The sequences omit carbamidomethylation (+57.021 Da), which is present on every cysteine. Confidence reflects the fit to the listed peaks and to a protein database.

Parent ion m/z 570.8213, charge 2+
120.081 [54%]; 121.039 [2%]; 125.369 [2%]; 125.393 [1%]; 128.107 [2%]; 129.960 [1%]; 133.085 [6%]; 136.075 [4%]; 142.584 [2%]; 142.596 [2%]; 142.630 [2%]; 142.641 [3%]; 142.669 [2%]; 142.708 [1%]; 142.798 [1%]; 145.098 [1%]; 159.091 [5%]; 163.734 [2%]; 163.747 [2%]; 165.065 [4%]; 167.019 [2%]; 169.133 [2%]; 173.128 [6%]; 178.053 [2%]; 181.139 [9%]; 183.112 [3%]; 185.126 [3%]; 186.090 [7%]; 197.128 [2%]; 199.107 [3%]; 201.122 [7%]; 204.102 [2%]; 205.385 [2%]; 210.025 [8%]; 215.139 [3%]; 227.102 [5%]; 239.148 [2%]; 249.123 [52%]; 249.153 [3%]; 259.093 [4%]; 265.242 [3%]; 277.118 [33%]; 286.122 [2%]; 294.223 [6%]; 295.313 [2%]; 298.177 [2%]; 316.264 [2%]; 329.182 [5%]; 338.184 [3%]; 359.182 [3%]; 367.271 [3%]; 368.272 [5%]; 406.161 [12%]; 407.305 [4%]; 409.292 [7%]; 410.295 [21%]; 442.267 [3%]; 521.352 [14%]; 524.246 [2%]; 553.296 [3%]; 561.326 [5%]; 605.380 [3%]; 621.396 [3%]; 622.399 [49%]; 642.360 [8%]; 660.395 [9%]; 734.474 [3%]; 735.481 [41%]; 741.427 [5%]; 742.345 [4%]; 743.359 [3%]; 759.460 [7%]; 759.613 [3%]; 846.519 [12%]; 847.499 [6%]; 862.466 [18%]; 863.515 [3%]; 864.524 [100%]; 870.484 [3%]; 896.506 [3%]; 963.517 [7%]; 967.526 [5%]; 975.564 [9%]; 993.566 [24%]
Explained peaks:
- 181.139: y1 +R(+6)
- 294.223: y2 +I
- 407.305: y3 +L
- 521.352: y4 +N
- 622.399: y5 +T
- 735.481: y6 +L
- 864.524: y7 +E
- 993.566: y8 +E
- 277.118: b2 +FE
- 406.161: b3 +E
- 846.519: y7-H2O
- 847.499: y7-NH3
- 975.564: y8-H2O
- 249.123: a2
- 197.128: int LT-H2O
- 215.139: int LT
- 259.093: int EE
- 329.182: int LTN
- 442.267: int LTNL
- 120.081: immonium F
Top hit: FEELTNLIR(+6)
Posterior probability: 0.99
Mods: a heavy SILAC label on R9 | Calculated mass: 1139.6282 Da | Error: -0.1 ppm | Bonds covered: 8 of 8 | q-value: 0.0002 | Measured neutral mass: 1139.628 Da | Stretches of unproven order: none

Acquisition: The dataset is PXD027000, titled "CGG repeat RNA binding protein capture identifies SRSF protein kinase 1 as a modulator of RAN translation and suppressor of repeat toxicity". Origin (species): Homo sapiens. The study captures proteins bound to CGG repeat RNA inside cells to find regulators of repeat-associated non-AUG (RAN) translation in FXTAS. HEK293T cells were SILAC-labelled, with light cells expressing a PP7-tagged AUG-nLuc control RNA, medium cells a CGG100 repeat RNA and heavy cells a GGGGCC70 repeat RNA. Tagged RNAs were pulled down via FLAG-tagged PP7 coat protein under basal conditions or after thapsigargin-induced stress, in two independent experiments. Sample details: strain: HEK293T; material: cells; extract: FLAG pull-down of PP7-tagged RNA. Peptides were produced with trypsin as the protease. Acquisition: HCD on Orbitrap Fusion.